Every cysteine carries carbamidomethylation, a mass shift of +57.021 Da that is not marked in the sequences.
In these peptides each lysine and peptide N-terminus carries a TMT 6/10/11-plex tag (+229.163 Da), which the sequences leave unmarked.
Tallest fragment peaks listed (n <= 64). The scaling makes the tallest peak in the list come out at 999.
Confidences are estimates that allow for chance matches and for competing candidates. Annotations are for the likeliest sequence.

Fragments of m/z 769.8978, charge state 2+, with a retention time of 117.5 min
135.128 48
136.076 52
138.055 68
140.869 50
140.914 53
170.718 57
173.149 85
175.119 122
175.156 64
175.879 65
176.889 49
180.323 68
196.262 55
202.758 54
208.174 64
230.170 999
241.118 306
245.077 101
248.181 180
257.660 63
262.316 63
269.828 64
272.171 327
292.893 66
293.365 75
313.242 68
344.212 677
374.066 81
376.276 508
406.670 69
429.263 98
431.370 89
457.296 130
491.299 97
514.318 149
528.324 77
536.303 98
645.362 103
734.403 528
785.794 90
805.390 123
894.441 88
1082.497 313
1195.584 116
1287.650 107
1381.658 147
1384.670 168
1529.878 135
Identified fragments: 230.170 intact tag, 344.212 b(1)+, 734.403 y(4)+, 376.276 y(1)+, 1082.497 y(7)+, 514.318 b(3)+, 457.296 b(2)+, 805.390 b(5)+, 1195.584 y(8)+, 645.362 b(4)+, 536.303 y(2)+, 894.441 y(5)+
ID: NIGMCPTCK (99%)
PTMs: only the fixed ones
Monoisotopic mass: 1537.7821 Da
Error: -0.7 ppm
Protein: TRAF-type zinc finger domain-containing protein 1 (TRAFD1, O14545)
Protein's organism: Homo sapiens

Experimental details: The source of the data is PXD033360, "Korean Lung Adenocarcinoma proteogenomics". The sample is from Homo sapiens. Experimental condition: material: lung tissue; clinical group: never-smoker lung adenocarcinoma without EGFR or ALK alteration; extract: tryptic peptides, high-pH reversed-phase fraction, global proteome; fraction: 12. Peptides were produced with trypsin as the protease. Precursors were fragmented using HCD; instrument: Q Exactive.